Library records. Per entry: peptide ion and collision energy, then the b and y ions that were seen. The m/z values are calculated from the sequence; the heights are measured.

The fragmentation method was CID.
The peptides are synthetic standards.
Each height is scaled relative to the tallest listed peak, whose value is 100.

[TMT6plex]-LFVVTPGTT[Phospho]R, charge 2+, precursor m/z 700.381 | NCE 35
306.131|2 = y5^2+;343.254|62 = b1;457.181|7 = y3;490.323|37 = b2;514.202|25 = y4
529.258|14 = y9^2+;589.391|45 = b3;611.255|77 = y5;688.460|50 = b4;712.303|14 = y6
789.507|100 = b5;811.371|16 = y7;886.560|10 = b6;910.439|20 = y8;943.581|9 = b7
1044.629|14 = b8;1057.508|43 = y9;1225.643|13 = b9

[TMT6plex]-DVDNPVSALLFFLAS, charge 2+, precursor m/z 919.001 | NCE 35
437.239|22 = y4;584.308|33 = y5;673.335|22 = b4;697.392|22 = y6;810.476|11 = y7
869.457|44 = b6;1027.526|22 = b8;1140.610|56 = b9;1253.694|100 = b10;1400.762|78 = b11
1547.831|22 = b12

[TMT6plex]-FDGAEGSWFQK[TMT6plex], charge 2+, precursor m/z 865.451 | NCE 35
376.276|22 = y1;377.239|15 = b1;491.271|6 = y6^2+;492.266|100 = b2;504.334|17 = y2
549.287|10 = b3;620.324|17 = b4;651.403|26 = y3;749.367|48 = b5;806.388|12 = b6
837.482|17 = y4;893.420|14 = b7;924.514|12 = y5;981.536|54 = y6;1079.500|11 = b8
1110.578|17 = y7;1181.615|7 = y8;1226.568|15 = b9;1238.637|98 = y9;1353.664|23 = y10
1354.627|27 = b10

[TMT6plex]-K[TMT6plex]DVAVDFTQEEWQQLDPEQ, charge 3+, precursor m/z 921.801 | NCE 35
351.731|1 = b2^2+;373.172|10 = y3;486.318|1 = b5^2+;488.199|5 = y4;543.832|1 = b6^2+
587.428|2 = b1;601.283|2 = y5;617.366|2 = b7^2+;667.890|2 = b8^2+;702.455|2 = b2
729.341|3 = y6;731.919|3 = b9^2+;796.440|32 = b10^2+;801.523|3 = b3;857.400|9 = y7
860.962|6 = b11^2+;872.561|24 = b4;954.001|10 = b12^2+;971.629|1 = b5;1018.030|15 = b13^2+
1043.479|3 = y8;1082.060|11 = b14^2+;1086.656|1 = b6;1138.602|38 = b15^2+;1172.522|2 = y9
1196.115|100 = b16^2+;1244.642|5 = b17^2+;1309.163|12 = b18^2+

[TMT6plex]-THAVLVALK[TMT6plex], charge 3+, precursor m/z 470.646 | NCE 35
331.218|3 = b1;376.276|62 = y1;425.771|58 = b6^2+;489.360|100 = y2;517.832|43 = b8^2+
539.314|10 = b3;540.361|2 = y8^2+;560.397|93 = y3;638.382|28 = b4;659.465|32 = y4
751.466|13 = b5;772.549|8 = y5;850.535|2 = b6;921.572|2 = b7

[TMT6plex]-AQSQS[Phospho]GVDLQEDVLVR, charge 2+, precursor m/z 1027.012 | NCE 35
301.207|4 = b1;387.271|7 = y3;429.266|13 = b2;486.340|41 = y4;516.298|8 = b3
543.793|5 = y9^2+;593.327|4 = y10^2+;601.367|25 = y5;621.838|6 = y11^2+;644.357|28 = b4
705.337|6 = y12^2+;730.409|21 = y6;769.367|7 = y13^2+;811.355|10 = b5;812.883|13 = y14^2+
858.468|22 = y7;868.376|12 = b6;876.912|12 = y15^2+;967.445|34 = b7;971.552|100 = y8
1082.472|36 = b8;1086.579|28 = y9;1185.647|10 = y10;1195.556|9 = b9;1242.669|54 = y11
1323.614|10 = b10;1409.667|9 = y12;1452.657|19 = b11;1537.726|2 = y13;1567.684|14 = b12
1624.758|4 = y14;1666.752|4 = b13;1752.816|2 = y15;1779.836|4 = b14;1878.905|13 = b15

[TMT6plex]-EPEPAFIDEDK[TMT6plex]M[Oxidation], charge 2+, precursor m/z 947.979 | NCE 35
359.213|77 = b1;456.266|7 = b2;498.249|3 = y6^2+;523.311|44 = y2;571.784|8 = y7^2+
585.308|83 = b3;607.302|4 = y8^2+;638.338|13 = y3;655.829|24 = y9^2+;682.361|9 = b4
720.350|3 = y10^2+;753.398|21 = b5;767.381|51 = y4;768.876|37 = y11^2+;865.456|80 = b11^2+
882.408|28 = y5;900.466|31 = b6;995.492|11 = y6;1013.551|21 = b7;1128.578|73 = b8
1142.560|12 = y7;1213.597|5 = y8;1257.620|16 = b9;1310.650|47 = y9;1372.647|100 = b10
1439.693|1 = y10;1536.745|57 = y11

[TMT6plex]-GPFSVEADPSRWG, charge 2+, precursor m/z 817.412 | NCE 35
287.192|1 = b1;531.313|1 = b3;602.305|96 = y5;618.345|3 = b4;686.857|5 = b11^2+
717.331|5 = y6;779.896|2 = b12^2+;788.369|5 = y7;846.456|8 = b6;917.411|5 = y8
1016.480|1 = y9;1032.520|100 = b8;1103.512|1 = y10;1347.633|2 = y12

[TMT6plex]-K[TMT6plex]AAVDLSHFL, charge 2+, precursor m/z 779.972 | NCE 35
416.229|7 = y3;472.302|26 = b5^2+;503.261|3 = y4;528.845|9 = b6^2+;572.361|20 = b7^2+
587.428|4 = b1;616.345|12 = y5;640.890|100 = b8^2+;658.465|5 = b2;714.424|90 = b9^2+
729.502|3 = b3;731.372|4 = y6;828.571|7 = b4;830.441|2 = y7;901.478|1 = y8
943.598|35 = b5;972.515|2 = y9;1056.682|12 = b6;1143.714|22 = b7